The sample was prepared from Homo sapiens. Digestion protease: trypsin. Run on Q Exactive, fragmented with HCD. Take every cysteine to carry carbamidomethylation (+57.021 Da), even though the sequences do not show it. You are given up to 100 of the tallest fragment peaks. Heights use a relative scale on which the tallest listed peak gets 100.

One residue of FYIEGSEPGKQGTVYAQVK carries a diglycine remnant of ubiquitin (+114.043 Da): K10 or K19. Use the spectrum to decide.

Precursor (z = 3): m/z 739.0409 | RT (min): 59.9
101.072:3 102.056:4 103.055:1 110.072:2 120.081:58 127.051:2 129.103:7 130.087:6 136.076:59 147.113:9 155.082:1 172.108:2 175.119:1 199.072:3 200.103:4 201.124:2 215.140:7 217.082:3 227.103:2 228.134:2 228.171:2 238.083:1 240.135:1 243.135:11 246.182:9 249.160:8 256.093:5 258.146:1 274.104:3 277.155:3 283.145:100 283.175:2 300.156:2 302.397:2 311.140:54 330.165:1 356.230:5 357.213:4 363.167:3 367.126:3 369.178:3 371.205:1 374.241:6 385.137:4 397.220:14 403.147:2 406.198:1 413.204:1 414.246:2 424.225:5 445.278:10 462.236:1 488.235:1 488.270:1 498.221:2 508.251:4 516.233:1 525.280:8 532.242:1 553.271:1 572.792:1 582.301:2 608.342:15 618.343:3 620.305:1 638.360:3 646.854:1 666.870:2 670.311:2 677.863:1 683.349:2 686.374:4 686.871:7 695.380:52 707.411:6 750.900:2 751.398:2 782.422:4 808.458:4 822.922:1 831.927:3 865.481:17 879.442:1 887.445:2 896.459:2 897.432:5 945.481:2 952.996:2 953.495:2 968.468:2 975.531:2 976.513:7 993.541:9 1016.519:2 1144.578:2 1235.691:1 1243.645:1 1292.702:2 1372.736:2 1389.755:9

Site: K10. Peptide: FYIEGSEPGK(gg)QGTVYAQVK. Take y4 at 445.278, y5 at 608.342 and y8 at 865.481: this evidence fits K10 and not K19.

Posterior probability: 99%
Peak labels: 101.072 [imm(Q)]; 102.056 [imm(E)]; 120.081 [imm(F)]; 129.103 [y1-H2O]; 130.087 [y1-NH3]; 136.076 [imm(Y)]; 147.113 [y1]; 155.082 [int(PG)]; 172.108 [int(AQ-CO)]; 199.072 [int(SE-H2O)]; 200.103 [int(AQ)]; 201.124 [int(TV)]; 215.140 [int(IE-CO)]; 217.082 [int(SE)]; 227.103 [int(EP)]; 228.134 [int(QV)]; 228.171 [y2-H2O]; 240.135 [int(GTV-H2O)]; 243.135 [int(IE)]; 246.182 [y2]; 249.160 [int(YI-CO)]; 256.093 [int(EGS-H2O)]; 258.146 [int(GTV)]; 274.104 [int(EGS)]; 277.155 [int(YI)]; 283.145 [a2]; 300.156 [int(IEG)]; 311.140 [b2]; 356.230 [y3-H2O]; 357.213 [y3-NH3]; 363.167 [int(YAQ)]; 371.205 [int(K(gg)Q)]; 374.241 [y3]; 397.220 [int(PGK(gg))]; 403.147 [int(EGSE)]; 406.198 [int(YIE)]; 424.225 [b3]; 445.278 [y4]; 462.236 [int(VYAQ)]; 488.270 [y9-H2O^2]; 525.280 [int(PGK(gg)Q)]; 553.271 [b4]; 582.301 [int(PGK(gg)QG)]; 608.342 [y5]; 618.343 [y10^2]; 646.854 [y11^2]; 683.349 [int(PGK(gg)QGT)]; 686.374 [y12-H2O^2]; 686.871 [y12-NH3^2]; 695.380 [y12^2]; 707.411 [y6]; 750.900 [y13-H2O^2]; 751.398 [y13-H2O^2 13C]; 808.458 [y7]; 822.922 [y15-H2O^2]; 831.927 [y15^2]; 865.481 [y8]; 887.445 [y16-H2O^2]; 952.996 [y17^2]; 953.495 [y17^2 13C]; 975.531 [y9-H2O]; 976.513 [y9-NH3]; 993.541 [y9]; 1292.702 [y11]; 1372.736 [y12-NH3]; 1389.755 [y12]